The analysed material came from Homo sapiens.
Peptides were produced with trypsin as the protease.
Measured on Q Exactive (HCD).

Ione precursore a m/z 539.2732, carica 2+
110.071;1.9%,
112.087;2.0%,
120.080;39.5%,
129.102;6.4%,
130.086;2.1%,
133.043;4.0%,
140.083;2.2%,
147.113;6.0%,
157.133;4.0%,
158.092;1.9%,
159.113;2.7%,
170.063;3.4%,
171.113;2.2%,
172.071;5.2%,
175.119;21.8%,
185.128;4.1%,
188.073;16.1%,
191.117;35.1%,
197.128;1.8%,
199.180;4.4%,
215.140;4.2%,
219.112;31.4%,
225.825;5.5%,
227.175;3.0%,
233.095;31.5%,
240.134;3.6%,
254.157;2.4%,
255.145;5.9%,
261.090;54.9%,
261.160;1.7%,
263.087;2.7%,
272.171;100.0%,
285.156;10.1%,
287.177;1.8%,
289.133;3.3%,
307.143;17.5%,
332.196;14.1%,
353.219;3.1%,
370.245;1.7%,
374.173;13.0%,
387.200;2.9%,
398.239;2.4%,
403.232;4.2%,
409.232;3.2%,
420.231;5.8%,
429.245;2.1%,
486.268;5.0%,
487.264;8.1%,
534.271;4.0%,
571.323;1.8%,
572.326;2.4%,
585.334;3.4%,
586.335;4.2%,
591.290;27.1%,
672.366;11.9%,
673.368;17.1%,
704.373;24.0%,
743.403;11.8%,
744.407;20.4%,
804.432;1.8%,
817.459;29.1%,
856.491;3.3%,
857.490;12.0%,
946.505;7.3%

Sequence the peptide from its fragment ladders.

The precursor, m/z 539.2732 with charge state 2+, has neutral mass 1076.532 Da.

Reading the y ions from the C-terminus, with water plus a proton (19.018) as the start:
y1 147.113: +128.095 = K
y2 307.143: +160.030 = C(+57.02)
y3 420.231: +113.088 = L/I
y4 534.271: +114.040 = N
y5 591.290: +57.019 = G
y6 704.373: +113.083 = L/I
y7 817.459: +113.086 = L/I
y8 946.505: +129.046 = E
Taking the last y ion from MH+ leaves 131.03 = M

Reading from the N-terminal end, the b series starts at a proton (1.007):
b2 261.090: +260.083 = a gap that could be E + M
b3 374.173: +113.083 = L/I
b4 487.264: +113.091 = L/I

MEILGNLC[+57.0215]K, calculated mass 1076.536 Da, is the peptide that was matched. Caveat: nothing in these steps tells L from I.

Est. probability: 99%
Fragment assignments: y1-H2O = 129.10, y1-NH3 = 130.09, Imm-C(cam) = 133.04, y1 = 147.11, a2 = 233.10, b2 = 261.09, internal LGN = 285.16, y2-H2O = 289.13, y2 = 307.14, b3 = 374.17, internal ILGN = 398.24, y7²⁺ = 409.23, y3 = 420.23, b4 = 487.26, y4 = 534.27, y5 = 591.29, y6 = 704.37, y7 = 817.46, y8 = 946.51